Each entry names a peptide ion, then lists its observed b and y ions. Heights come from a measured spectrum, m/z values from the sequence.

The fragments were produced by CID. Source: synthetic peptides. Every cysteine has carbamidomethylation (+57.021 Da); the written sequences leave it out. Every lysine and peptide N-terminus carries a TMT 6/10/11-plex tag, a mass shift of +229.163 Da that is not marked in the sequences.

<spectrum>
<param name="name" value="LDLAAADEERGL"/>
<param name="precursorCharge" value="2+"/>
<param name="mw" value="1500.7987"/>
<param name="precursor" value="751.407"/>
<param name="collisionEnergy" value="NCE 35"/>
<mz_values>343.254 345.224 458.281 474.267 571.365 603.310 642.402 685.859 713.440 718.337 784.477 789.374 860.411 899.504 931.448 1028.546 1044.532 1157.589 1159.559</mz_values>
<intensity_values>17.4 18.5 100.0 48.9 25.0 79.3 38.0 3.3 27.2 12.0 16.3 8.7 14.1 77.2 14.1 28.3 33.7 7.6 18.5</intensity_values>
<ion>"b1" "y3" "b2" "y4" "b3" "y5" "b4" "b11²⁺" "b5" "y6" "b6" "y7" "y8" "b7" "y9" "b8" "y10" "b9" "y11"</ion>
</spectrum>

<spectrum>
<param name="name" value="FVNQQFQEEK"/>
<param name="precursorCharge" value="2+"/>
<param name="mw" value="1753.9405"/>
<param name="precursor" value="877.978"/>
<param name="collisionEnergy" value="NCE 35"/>
<mz_values>376.276 377.239 476.307 505.318 590.350 634.361 689.862 718.409 762.419 846.467 909.488 993.536 1037.547 1121.594 1165.605 1250.637 1279.648 1378.716 1379.679</mz_values>
<intensity_values>62.0 74.0 53.0 61.0 47.0 43.0 2.0 52.0 50.0 67.0 83.0 46.0 42.0 38.0 25.0 61.0 100.0 66.0 87.0</intensity_values>
<ion>"y1" "b1" "b2" "y2" "b3" "y3" "y9²⁺" "b4" "y4" "b5" "y5" "b6" "y6" "b7" "y7" "b8" "y8" "y9" "b9"</ion>
</spectrum>

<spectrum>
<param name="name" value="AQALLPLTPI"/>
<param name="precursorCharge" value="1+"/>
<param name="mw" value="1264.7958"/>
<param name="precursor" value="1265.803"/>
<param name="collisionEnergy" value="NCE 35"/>
<mz_values>429.266 500.303 613.387 726.471 823.524 936.608 1037.656</mz_values>
<intensity_values>8.0 14.0 37.0 100.0 3.0 18.0 79.0</intensity_values>
<ion>"b2" "b3" "b4" "b5" "b6" "b7" "b8"</ion>
</spectrum>